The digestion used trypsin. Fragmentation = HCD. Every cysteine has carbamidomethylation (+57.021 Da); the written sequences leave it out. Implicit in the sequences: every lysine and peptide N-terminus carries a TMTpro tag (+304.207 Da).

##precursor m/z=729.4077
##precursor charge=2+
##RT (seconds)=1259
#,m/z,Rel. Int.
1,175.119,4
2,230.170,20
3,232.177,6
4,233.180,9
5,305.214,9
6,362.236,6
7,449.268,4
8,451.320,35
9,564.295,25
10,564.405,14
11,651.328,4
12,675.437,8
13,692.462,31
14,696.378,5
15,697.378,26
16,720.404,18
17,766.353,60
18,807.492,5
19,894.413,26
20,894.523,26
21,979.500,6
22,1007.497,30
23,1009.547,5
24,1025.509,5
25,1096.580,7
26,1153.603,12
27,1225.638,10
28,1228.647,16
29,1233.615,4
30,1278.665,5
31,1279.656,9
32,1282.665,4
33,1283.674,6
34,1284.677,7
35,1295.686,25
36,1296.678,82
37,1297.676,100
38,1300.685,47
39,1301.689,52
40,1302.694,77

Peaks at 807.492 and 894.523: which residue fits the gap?
Between the peaks lies a gap of 87.031, matching serine (S), for which the residue mass is 87.032.

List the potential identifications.
GSDSDQLK (near certain)

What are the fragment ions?
* 766.353 = b5+
* 451.320 = y1+
* 692.462 = y3+
* 1007.497 = b7+
* 894.413 = b6+
* 894.523 = y5+
* 564.295 = b3+
* 720.404 = precursor-H2O++
* 564.405 = y2+
* 305.214 = whole tag
* 675.437 = y3-NH3+
* 1096.580 = y7+
* 979.500 = a7+
* 362.236 = b1+
* 807.492 = y4+
* 1009.547 = y6+
* 651.328 = b4+
* 449.268 = b2+